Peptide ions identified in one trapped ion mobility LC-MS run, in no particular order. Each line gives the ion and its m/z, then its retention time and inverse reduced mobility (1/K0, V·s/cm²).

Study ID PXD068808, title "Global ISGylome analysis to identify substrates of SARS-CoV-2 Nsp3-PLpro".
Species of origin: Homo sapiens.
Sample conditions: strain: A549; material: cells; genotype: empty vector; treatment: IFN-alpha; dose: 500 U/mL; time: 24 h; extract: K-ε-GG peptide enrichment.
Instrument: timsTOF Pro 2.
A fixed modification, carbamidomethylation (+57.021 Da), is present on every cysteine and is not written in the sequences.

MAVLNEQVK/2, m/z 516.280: 27.6 min, 1/K0 0.814
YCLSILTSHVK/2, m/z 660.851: 35.1 min, 1/K0 0.958
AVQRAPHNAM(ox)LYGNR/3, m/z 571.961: 26.5 min, 1/K0 0.772
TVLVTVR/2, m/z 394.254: 27.3 min, 1/K0 0.726
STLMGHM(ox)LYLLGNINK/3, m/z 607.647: 41.9 min, 1/K0 0.807
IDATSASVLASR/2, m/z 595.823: 29.0 min, 1/K0 0.862
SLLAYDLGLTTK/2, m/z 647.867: 41.9 min, 1/K0 0.922
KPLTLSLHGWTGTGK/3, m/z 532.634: 32.7 min, 1/K0 0.799
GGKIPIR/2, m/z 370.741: 21.3 min, 1/K0 0.759
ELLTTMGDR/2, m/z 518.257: 29.1 min, 1/K0 0.822
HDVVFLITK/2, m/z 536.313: 34.1 min, 1/K0 0.830
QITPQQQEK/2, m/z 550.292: 16.3 min, 1/K0 0.839
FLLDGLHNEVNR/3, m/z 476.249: 35.3 min, 1/K0 0.768
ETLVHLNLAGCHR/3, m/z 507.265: 29.6 min, 1/K0 0.763
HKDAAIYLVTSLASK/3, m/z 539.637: 36.6 min, 1/K0 0.794
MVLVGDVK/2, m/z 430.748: 30.7 min, 1/K0 0.754
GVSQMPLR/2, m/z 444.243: 25.3 min, 1/K0 0.769
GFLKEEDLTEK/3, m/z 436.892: 28.4 min, 1/K0 0.715
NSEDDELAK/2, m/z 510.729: 18.8 min, 1/K0 0.794
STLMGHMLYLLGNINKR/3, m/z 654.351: 46.0 min, 1/K0 0.885
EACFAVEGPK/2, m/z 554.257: 27.2 min, 1/K0 0.849
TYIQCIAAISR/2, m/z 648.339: 36.6 min, 1/K0 0.901
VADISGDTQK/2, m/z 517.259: 18.1 min, 1/K0 0.790
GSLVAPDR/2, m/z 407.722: 21.4 min, 1/K0 0.722
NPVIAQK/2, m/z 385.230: 18.2 min, 1/K0 0.725
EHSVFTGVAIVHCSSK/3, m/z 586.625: 29.3 min, 1/K0 0.857
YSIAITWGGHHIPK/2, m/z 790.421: 33.7 min, 1/K0 1.101
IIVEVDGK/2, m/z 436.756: 28.0 min, 1/K0 0.755
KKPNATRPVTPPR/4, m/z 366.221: 14.7 min, 1/K0 0.716
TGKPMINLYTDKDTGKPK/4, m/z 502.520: 24.4 min, 1/K0 0.782
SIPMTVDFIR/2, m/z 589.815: 41.8 min, 1/K0 0.861